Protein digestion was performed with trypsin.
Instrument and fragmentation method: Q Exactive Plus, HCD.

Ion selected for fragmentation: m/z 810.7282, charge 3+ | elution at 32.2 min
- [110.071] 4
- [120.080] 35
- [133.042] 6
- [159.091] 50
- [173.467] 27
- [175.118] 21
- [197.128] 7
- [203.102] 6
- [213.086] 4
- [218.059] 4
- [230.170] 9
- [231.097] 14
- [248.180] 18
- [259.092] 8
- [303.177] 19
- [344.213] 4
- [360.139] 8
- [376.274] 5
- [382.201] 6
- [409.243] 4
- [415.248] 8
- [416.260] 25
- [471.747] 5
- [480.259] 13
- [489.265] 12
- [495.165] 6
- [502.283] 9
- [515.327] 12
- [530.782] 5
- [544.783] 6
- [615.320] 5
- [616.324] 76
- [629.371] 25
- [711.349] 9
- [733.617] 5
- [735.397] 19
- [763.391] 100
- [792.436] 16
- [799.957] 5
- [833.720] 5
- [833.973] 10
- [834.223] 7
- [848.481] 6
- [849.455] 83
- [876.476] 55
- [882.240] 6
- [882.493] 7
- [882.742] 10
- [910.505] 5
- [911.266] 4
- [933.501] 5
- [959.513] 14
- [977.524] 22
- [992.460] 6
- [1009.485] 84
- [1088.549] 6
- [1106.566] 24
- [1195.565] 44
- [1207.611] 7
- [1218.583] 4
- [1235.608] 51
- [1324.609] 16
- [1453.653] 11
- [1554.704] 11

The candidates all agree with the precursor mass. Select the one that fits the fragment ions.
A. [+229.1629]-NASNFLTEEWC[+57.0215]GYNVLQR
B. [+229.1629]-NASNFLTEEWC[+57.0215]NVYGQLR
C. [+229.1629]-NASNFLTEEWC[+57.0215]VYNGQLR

Option A: [+229.1629]-NASNFLTEEWC[+57.0215]GYNVLQR.

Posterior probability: 0.99
Interpreted peaks:
| m/z | ion |
|---|---|
| 763.391 | b(5) |
| 1009.485 | y(8) |
| 849.455 | y(7) |
| 616.324 | b(4) |
| 876.476 | b(6) |
| 1235.608 | b(9) |
| 159.091 | W immonium |
| 1195.565 | y(9) |
| 120.080 | F immonium |
| 416.260 | y(3) |
| 629.371 | y(5) |
| 1106.566 | b(8) |
| 977.524 | b(7) |
| 175.118 | y(1) |
| 303.177 | y(2) |
| 735.397 | a(5) |
| 792.436 | y(6) |
| 1324.609 | y(10) |
| 231.097 | internal TE |
| 959.513 | b(7)-H2O |
| 515.327 | y(4) |
| 1554.704 | y(12) |
| 1453.653 | y(11) |
| 230.170 | whole tag |
| 502.283 | b(3) |
| 259.092 | internal EE |
| 415.248 | b(2) |
| 360.139 | internal TEE |
| 1207.611 | a(9) |
| 992.460 | y(8)-NH3 |
| 848.481 | a(6) |
| 203.102 | internal TE-CO |
| 1088.549 | b(8)-H2O |
| 133.042 | C(cam) immonium |
| 495.165 | internal C[+57.0215]GYN |
| 213.086 | internal TE-H2O |
| 218.059 | internal C[+57.0215]G |
| 344.213 | b(1) |
| 1218.583 | b(9)-NH3 |